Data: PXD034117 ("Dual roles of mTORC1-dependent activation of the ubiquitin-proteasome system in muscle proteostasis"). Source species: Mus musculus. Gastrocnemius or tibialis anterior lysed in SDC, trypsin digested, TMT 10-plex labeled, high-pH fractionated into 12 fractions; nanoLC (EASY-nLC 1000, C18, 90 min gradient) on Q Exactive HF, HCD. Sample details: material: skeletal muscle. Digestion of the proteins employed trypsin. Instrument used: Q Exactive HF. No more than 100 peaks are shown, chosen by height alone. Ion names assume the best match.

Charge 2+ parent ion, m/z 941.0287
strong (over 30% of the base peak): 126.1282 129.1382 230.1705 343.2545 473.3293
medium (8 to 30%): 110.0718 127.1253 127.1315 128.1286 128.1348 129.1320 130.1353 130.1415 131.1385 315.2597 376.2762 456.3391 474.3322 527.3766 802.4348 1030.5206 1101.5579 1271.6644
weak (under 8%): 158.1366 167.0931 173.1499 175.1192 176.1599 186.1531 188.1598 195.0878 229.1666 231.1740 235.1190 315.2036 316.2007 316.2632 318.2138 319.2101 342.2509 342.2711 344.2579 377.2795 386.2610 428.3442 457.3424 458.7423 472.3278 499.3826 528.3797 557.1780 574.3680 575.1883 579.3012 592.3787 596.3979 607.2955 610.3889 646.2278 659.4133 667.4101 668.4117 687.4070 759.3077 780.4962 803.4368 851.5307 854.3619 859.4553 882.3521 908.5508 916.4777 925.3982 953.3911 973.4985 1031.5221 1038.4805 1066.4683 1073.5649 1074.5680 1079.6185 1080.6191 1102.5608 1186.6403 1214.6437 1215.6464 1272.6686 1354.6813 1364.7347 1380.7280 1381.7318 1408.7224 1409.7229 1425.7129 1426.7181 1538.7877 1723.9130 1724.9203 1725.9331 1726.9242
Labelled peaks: 376.2762 [y1 +K(+229.16)], 473.3293 [y2 +P], 610.3889 [y3 +H], 667.4101 [y4 +G], 780.4962 [y5 +L], 851.5307 [y6 +A], 908.5508 [y7 +G], 1079.6185 [y10 +GGG], 1354.6813 [y12 +C(+57.02)D], 1425.7129 [y13 +A], 1538.7877 [y14 +I], 343.2545 [b1 +(+229.16)-I], 456.3391 [b2 +I], 527.3766 [b3 +A], 687.4070 [b4 +C(+57.02)], 802.4348 [b5 +D], 859.4553 [b6 +G], 916.4777 [b7 +G], 973.4985 [b8 +G], 1030.5206 [b9 +G], 1101.5579 [b10 +A], 1214.6437 [b11 +L], 1271.6644 [b12 +G], 1408.7224 [b13 +H], 592.3787 [y3-18], 315.2597 [a1], 428.3442 [a2], 499.3826 [a3], 659.4133 [a4], 1073.5649 [a10], 1186.6403 [a11], 1380.7280 [a13], 167.0931 [internal GH-28], 195.0878 [internal GH], 235.1190 [internal HP], 110.0718 [Imm-H], 230.1705 [cleaved tag], 126.1282 [reporter ion], 127.1253 [reporter ion], 127.1315 [reporter ion], 128.1286 [reporter ion], 128.1348 [reporter ion], 129.1320 [reporter ion], 129.1382 [reporter ion], 130.1353 [reporter ion], 130.1415 [reporter ion], 131.1385 [reporter ion], 231.1740 [cleaved tag M+1], 316.2632 [a1 M+1], 344.2579 [b1 M+1], 377.2795 [y1 M+1], 457.3424 [b2 M+1], 474.3322 [y2 M+1], 528.3797 [b3 M+1], 668.4117 [y4 M+1], 803.4368 [b5 M+1], 1031.5221 [b9 M+1], 1074.5680 [a10 M+1], 1080.6191 [y10 M+1], 1102.5608 [b10 M+1], 1215.6464 [b11 M+1], 1272.6686 [b12 M+1], 1381.7318 [a13 M+1], 1409.7229 [b13 M+1], 1426.7181 [y13 M+1]
Suggested sequence: (+229.16)-IIAC(+57.02)DGGGGALGHPK(+229.16) - 99%
Mods: a TMT 6/10/11-plex tag on the N-terminus, carbamidomethylation on C4 and a TMT 6/10/11-plex tag on K15
Molecular formula: C76[13C]8H139N21[15N]2O23S
Monoisotopic mass: 1880.0344 Da
Cleavages seen: 14 of 14
Species: Mus musculus
Precursor neutral mass: 1880.043 Da
Order taken from the database: none